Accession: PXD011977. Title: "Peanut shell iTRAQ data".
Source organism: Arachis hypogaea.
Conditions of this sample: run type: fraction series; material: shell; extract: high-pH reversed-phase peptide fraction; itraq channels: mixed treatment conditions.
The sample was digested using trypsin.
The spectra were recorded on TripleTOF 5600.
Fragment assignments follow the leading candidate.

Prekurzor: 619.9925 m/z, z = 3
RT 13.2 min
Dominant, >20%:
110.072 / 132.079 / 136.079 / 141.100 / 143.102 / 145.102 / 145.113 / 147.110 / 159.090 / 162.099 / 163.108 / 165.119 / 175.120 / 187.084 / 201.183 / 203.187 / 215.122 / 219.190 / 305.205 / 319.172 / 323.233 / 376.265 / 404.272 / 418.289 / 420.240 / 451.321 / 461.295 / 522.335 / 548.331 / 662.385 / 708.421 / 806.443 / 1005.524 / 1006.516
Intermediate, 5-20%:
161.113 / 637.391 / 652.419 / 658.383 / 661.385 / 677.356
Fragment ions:
451.321,y1
404.272,b1
159.090,immonium W
461.295,b2
548.331,b3
708.421,y3
637.391,y2
Proposed sequence: [iTRAQ8plex]-VGSEESQEAWK[iTRAQ8plex] - 99%
PTMs: an iTRAQ 8-plex tag on the N-terminus and an iTRAQ 8-plex tag on K11; Molecular formula: C67[13C]14H128N20[15N]2O27; Monoisotopic mass: 1856.9730 Da; Precursor mass error: -9.3 ppm; Bond coverage: 6 of 10; Observed mass: 1856.956 Da; Residues the ladder does not order: E4-E8